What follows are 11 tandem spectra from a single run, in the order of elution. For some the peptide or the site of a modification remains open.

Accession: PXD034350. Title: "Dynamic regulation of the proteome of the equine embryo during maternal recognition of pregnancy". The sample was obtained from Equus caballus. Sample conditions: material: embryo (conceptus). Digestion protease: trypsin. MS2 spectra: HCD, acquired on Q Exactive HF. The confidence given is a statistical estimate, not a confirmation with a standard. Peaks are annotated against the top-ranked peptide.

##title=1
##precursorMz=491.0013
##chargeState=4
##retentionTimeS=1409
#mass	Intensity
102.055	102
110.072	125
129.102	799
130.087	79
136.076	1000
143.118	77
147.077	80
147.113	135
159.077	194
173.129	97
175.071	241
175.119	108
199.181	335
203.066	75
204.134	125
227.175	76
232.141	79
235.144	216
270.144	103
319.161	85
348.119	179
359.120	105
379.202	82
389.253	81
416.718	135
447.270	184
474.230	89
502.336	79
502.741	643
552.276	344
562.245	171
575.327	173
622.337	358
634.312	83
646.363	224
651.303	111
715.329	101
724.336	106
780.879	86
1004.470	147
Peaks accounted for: 147.11 y1 +K | 319.16 y2 +D[Carbamidomethyl] | 562.25 y5 +GGE | 724.34 y12^2+ | 780.88 y13^2+ +I | 227.18 b2 +II | 129.10 y1-H2O | 130.09 y1-NH3 | 651.30 y11-NH3^2+ | 715.33 y12-H2O^2+ | 199.18 a2 | 102.06 immonium E
Rank 1: IISSIEQKEENKGGED[Carbamidomethyl]K [0.35]

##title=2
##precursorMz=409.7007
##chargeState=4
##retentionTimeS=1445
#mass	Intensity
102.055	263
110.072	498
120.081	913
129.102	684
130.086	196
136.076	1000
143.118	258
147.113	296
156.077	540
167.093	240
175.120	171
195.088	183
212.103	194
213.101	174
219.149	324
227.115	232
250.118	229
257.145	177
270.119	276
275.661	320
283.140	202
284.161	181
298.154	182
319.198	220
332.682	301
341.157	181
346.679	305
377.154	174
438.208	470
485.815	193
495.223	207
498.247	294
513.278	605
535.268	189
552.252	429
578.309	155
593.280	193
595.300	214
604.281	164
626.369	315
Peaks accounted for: 147.11 y1 +K | 319.20 y3 +TA | 513.28 y5 +GH | 257.15 y5^2+ | 626.37 y6 +L | 604.28 b5 | 129.10 y1-H2O | 130.09 y1-NH3 | 102.06 immonium E | 110.07 immonium H | 136.08 immonium Y
Rank 1: [Carbamyl]-MKETAENYLGHTAK [0.35]

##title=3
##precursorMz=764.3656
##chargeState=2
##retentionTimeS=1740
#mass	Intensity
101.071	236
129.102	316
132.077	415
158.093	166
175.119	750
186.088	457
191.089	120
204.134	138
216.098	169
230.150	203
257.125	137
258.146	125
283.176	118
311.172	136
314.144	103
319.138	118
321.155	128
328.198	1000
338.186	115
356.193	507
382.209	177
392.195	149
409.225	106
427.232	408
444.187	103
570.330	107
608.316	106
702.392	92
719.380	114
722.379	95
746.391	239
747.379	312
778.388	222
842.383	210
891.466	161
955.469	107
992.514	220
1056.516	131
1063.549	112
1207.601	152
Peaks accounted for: 175.12 y1 +R | 608.32 y6 | 842.38 y8 +SM[Oxidation] | 955.47 y9 +L | 1056.52 y10 +T | 186.09 b2 +[Carbamidomethyl]-AG | 257.13 b3 +A | 314.14 b4 +G | 778.39 y8-CH4SO | 891.47 y9-CH4SO | 992.51 y10-CH4SO | 1063.55 y11-CH4SO | 1207.60 y13-CH4SO | 101.07 a1 | 158.09 a2 | 216.10 AGS internal
Rank 1: [Carbamidomethyl]-AGAGSATLSM[Oxidation]AYAGAR [0.75]

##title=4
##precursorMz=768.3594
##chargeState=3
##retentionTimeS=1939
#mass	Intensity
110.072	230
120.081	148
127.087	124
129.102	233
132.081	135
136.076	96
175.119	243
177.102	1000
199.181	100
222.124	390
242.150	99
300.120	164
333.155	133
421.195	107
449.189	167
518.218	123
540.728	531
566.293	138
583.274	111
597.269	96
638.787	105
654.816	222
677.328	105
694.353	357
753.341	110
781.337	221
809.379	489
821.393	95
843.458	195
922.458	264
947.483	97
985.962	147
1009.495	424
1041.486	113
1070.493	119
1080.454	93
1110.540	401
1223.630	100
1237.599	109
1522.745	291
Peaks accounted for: 175.12 y1 +R | 566.29 y4 +YVE | 694.35 y5 +Q | 809.38 y6 +D | 922.46 y7 +L | 1009.50 y8 +S | 1110.54 y9 +T | 1223.63 y10 +I | 1522.75 y13 +PSD | 985.96 y17^2+ | 333.16 b2 +[Carbamidomethyl]-FQ | 781.34 b6 | 1080.45 b9 +PSD | 540.73 b9^2+ | 597.27 b10^2+ +I | 677.33 y5-NH3 | 821.39 y14-H2O^2+ | 1041.49 y18-NH3^2+ | 638.79 b11-H2O^2+ | 177.10 a1 | 753.34 a6 | 300.12 PSD internal | 449.19 SSHH internal | 110.07 immonium H | 120.08 immonium F | 136.08 immonium Y
Rank 1: [Carbamidomethyl]-FQSSHHPSDITSLDQYVER [0.70]

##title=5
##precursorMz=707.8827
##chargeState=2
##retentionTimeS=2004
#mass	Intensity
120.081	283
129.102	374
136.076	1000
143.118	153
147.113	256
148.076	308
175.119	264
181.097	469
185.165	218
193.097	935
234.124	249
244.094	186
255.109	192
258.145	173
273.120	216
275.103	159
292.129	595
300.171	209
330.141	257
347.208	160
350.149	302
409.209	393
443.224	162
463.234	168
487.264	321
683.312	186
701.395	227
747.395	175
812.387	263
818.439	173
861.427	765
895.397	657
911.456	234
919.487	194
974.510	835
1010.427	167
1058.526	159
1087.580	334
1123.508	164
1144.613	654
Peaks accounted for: 175.12 y1 +R | 747.40 y6 | 818.44 y7 +A | 919.49 y8 +T | 1087.58 y10 +PA | 443.22 y3-NH3 | 185.17 a2
Rank 1: VIDPATATSVD[Carbamidomethyl]LR [0.35]

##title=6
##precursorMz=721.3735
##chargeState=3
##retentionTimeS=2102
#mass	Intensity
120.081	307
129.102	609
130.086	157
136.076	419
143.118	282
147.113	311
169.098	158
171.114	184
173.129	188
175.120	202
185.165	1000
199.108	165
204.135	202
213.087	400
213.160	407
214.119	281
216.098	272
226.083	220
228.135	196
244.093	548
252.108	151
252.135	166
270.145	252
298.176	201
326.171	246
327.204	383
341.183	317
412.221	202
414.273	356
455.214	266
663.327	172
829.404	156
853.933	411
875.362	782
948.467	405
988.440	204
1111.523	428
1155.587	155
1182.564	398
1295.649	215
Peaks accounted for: 147.11 y1 +K | 663.33 y5 | 948.47 y8 +GLD | 1111.52 y9 +Y | 1182.56 y10 +A | 1295.65 y11 +L | 853.93 y16^2+ | 213.16 b2 +VI | 327.20 b3 +N | 129.10 y1-H2O | 130.09 y1-NH3 | 185.17 a2 | 214.12 AAA internal | 252.14 PTA-H2O internal | 270.15 PTA internal | 341.18 PTAA internal | 412.22 PTAAA internal | 136.08 immonium Y
Rank 1: VINEPTAAALAYGLDKSE[Carbamidomethyl]DK [0.15] or VINEPTAAALAYGLDKSED[Carbamidomethyl]K [0.15] or VINEPTAAALAYGLDK[Carbamidomethyl]SEDK [0.05]

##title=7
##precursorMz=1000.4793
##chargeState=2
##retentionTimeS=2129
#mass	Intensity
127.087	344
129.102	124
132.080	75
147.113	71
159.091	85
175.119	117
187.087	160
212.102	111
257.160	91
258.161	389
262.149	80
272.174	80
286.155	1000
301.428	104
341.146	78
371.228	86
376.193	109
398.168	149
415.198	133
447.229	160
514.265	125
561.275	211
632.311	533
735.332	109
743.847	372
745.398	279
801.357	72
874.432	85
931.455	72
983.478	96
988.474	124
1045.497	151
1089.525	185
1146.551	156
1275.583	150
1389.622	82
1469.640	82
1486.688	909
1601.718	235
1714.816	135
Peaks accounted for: 175.12 y1 +R | 262.15 y2 +S | 376.19 y3 +N | 447.23 y4 +A | 561.28 y5 +N | 632.31 y6 +A | 745.40 y7 +I | 931.46 y8 +E[Carbamidomethyl] | 1045.50 y9 +N | 1146.55 y10 +T | 1275.58 y11 +E | 1389.62 y12 +N | 1486.69 y13 +P | 743.85 y13^2+ | 1601.72 y14 +D | 801.36 y14^2+ | 1714.82 y15 +L | 286.16 b2 +VW | 514.27 b4 +LD | 1469.64 y13-NH3 | 735.33 y13-NH3^2+ | 258.16 a2 | 212.10 PN internal | 341.15 PNE internal | 415.20 WLD internal | 159.09 immonium W
Rank 1: VWLDPNETNE[Carbamidomethyl]IANANSR [0.45] or VWLDPNE[Carbamidomethyl]TNEIANANSR [0.25]

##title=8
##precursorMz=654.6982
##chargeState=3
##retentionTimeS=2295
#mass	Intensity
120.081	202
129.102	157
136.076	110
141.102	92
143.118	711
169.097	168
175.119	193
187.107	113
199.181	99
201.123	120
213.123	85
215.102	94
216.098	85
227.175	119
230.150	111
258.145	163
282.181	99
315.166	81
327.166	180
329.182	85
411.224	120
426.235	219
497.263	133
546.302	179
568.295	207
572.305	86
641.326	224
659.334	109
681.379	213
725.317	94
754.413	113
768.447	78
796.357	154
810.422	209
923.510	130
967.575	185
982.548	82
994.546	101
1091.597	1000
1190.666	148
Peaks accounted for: 175.12 y1 +R | 497.26 y4 +NAH | 568.30 y5 +A | 681.38 y6 +I | 810.42 y7 +E | 923.51 y8 +L | 994.55 y9 +A | 1091.60 y10 +P | 546.30 y10^2+ | 1190.67 y11 +V | 258.15 b2 +[Carbamidomethyl]-IS | 572.31 b5 +SVQ | 659.33 b6 +S | 327.17 b3-H2O | 426.24 b4-H2O | 641.33 b6-H2O | 754.41 b7-H2O | 143.12 a1 | 230.15 a2 | 141.10 PA-CO internal | 169.10 PA internal | 187.11 SV internal | 201.12 SI internal | 216.10 QS internal | 282.18 PAL internal | 315.17 SVQ internal | 329.18 QSI internal | 411.22 PALE internal
Rank 1: [Carbamidomethyl]-ISSVQSIVPALEIANAHR [0.70]

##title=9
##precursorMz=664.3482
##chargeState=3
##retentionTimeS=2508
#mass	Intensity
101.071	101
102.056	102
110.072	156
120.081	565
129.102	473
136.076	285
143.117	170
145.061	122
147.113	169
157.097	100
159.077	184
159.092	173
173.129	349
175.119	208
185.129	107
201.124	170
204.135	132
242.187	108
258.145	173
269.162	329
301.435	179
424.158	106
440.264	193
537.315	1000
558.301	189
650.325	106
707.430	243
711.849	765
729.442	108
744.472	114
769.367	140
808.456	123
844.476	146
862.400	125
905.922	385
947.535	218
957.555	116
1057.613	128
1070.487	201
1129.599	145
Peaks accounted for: 175.12 y1 +R | 440.26 y4 +PAP | 537.32 y5 +P | 269.16 y5^2+ | 707.43 y7 +GI | 808.46 y8 +T | 424.16 b3 +DNH[Carbamidomethyl] | 650.33 b5 +LL | 1070.49 b9 | 110.07 immonium H | 120.08 immonium F
Rank 1: DNH[Carbamidomethyl]LLGTFDLTGIPPAPR [0.20] or D[Carbamidomethyl]NHLLGTFDLTGIPPAPR [0.15]

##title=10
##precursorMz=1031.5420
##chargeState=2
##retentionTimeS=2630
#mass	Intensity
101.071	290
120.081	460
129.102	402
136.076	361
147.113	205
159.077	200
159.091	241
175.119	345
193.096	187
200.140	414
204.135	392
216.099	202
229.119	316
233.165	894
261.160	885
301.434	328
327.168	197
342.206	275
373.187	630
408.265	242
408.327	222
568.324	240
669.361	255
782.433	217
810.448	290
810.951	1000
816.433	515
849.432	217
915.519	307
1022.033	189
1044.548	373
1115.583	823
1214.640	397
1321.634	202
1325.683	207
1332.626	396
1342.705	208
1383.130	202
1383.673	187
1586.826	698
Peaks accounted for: 147.11 y1 +K | 204.14 y2 +G | 568.32 y5 +GH[Carbamidomethyl]L | 669.36 y6 +T | 816.43 y7 +F | 915.52 y8 +V | 1044.55 y9 +E | 1115.58 y10 +A | 1214.64 y11 +V | 1342.71 y12 +Q | 1586.83 y14 +PF | 261.16 b2 +FL | 129.10 y1-H2O | 1325.68 y12-NH3 | 849.43 y15-NH3^2+ | 233.17 a2 | 159.08 TG internal | 216.10 SQ internal | 229.12 EV internal | 373.19 QPF internal | 101.07 immonium Q | 120.08 immonium F
Rank 1: FLSQPFQVAEVFTGH[Carbamidomethyl]LGK [0.70]

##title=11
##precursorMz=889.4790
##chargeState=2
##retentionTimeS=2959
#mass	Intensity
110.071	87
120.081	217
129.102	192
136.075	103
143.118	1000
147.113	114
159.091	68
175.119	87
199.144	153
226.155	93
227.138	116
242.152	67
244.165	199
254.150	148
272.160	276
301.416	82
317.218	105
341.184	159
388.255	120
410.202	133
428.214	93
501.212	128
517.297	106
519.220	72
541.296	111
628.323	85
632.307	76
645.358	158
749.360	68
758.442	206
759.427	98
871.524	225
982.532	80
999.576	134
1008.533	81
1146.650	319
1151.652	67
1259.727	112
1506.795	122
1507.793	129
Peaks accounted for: 147.11 y1 +K | 317.22 y3 +GI | 388.26 y4 +A | 517.30 y5 +E | 645.36 y6 +Q | 758.44 y7 +L | 871.52 y8 +L | 999.58 y9 +Q | 1146.65 y10 +F | 1259.73 y11 +I | 1506.80 y13 +SC[Carbamidomethyl] | 272.16 b2 +[Carbamidomethyl]-IT | 519.22 b4 +SC[Carbamidomethyl] | 632.31 b5 +I | 129.10 y1-H2O | 628.32 y6-NH3 | 254.15 b2-H2O | 341.18 b3-H2O | 501.21 b4-H2O | 143.12 a1 | 244.17 a2 | 242.15 QL internal | 120.08 immonium F | 1507.79 y13 isotope
Rank 1: [Carbamidomethyl]-ITSC[Carbamidomethyl]IFQLLQEAGIK [0.70]